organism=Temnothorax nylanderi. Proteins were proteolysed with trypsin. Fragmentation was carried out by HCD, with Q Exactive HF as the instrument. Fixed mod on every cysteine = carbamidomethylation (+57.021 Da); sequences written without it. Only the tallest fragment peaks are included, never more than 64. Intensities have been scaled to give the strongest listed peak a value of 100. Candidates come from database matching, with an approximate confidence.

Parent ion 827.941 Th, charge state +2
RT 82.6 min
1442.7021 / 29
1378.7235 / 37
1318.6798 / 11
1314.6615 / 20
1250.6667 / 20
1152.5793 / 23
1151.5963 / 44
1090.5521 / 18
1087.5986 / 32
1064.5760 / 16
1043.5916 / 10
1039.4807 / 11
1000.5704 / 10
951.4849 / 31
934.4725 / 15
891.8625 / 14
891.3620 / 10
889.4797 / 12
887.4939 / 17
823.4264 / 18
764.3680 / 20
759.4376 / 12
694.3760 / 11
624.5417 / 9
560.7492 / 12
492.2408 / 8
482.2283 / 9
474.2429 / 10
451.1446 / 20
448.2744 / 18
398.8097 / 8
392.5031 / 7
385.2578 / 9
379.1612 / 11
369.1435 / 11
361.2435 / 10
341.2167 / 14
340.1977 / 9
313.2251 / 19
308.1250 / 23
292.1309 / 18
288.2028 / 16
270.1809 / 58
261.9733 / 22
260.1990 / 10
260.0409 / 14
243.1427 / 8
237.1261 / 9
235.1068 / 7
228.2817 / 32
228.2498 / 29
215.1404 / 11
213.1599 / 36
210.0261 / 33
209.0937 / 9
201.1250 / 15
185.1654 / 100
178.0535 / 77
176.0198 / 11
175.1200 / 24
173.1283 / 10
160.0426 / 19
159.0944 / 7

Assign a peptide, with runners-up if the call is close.
  VIGAYSLQEM(ox)VSTLK | 99%

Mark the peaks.
ion	m/z
y2	260.1990
y3	361.2435
y4	448.2744
y6	694.3760
y7	823.4264
y8	951.4849
y9	1064.5760
y10	1151.5963
y11	1314.6615
y13	1442.7021
b2	213.1599
b3	270.1809
b4	341.2167
y8-NH3	934.4725
y9-CH4SO	1000.5704
y10-CH4SO	1087.5986
y11-CH4SO	1250.6667
y13-CH4SO	1378.7235
a2	185.1654
a4	313.2251
int(GAY)	292.1309
int(GAYS)	379.1612
int(YSLQ)	492.2408

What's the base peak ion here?
m/z 185.1654 is identified as a2, representing the first 2 residues (VI), charge 1+, minus CO.

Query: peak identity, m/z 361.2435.
m/z 361.2435, ion y3, the last 3 residues (TLK), charge 1+.

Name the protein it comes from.
6-phosphogluconate dehydrogenase, decarboxylating (LOC112460574, A0A6J1QGY5, Temnothorax curvispinosus), residues 54 to 68; number of other genes with the same peptide: 1.

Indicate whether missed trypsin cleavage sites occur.
Missed cleavages: none.